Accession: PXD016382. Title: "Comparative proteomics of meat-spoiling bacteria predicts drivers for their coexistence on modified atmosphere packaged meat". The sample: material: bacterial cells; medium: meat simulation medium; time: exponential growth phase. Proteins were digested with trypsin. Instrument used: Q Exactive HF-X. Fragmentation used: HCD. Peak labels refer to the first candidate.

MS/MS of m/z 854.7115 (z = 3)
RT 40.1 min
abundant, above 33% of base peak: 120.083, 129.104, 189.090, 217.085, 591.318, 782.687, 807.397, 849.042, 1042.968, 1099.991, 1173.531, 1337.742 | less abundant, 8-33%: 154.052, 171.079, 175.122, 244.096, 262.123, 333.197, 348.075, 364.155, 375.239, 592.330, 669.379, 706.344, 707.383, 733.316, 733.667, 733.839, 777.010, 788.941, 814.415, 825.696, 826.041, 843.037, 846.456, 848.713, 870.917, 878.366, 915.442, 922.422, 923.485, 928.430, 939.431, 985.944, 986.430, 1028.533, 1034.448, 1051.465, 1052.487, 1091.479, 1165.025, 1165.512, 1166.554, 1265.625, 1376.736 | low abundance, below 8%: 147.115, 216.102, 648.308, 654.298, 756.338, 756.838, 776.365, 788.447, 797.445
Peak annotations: 175.12 is y1 | 375.24 is y3 | 591.32 is y5 | 706.34 is y6 | 807.40 is y7 | 922.42 is y8 | 1051.47 is y9 | 870.92 is y14(2+) | 928.43 is y15(2+) | 985.94 is y16(2+) | 1042.97 is y17(2+) | 1099.99 is y18(2+) | 733.67 is y18(3+) | 1173.53 is y19(2+) | 782.69 is y19(3+) | 825.70 is y20(3+) | 217.09 is b2 | 364.16 is b3 | 756.34 is b12(2+) | 878.37 is b14(2+) | 1034.45 is y9-NH3 | 1091.48 is y18-NH3(2+) | 1165.03 is y19-NH3(2+) | 189.09 is a2 | 848.71 is precursor-H2O(3+) | 849.04 is precursor-NH3(3+) | 262.12 is int(FN) | 120.08 is Imm-F | 756.84 is b12(2+) isotope
Rank 1: SEFNNDDFKREEEDTDSEISR (confidence 0.99)
Formula: C104H156N30O46; Precursor mass error: +13.1 ppm; Matched intensity: 62%; Protein: Peptidoglycan-binding protein LysM (BTBSAS_110091, A0A1D2LUV8); Protein positions: 2-22; Organism: Brochothrix thermosphacta
Probably co-isolated: NTGTAVNLYQSGDVDR, 2+, precursor 855.42. Ions: 216.10 is b2 | 776.37 is y7 | 939.43 is y8 | 1166.55 is y10 | 1265.63 is y11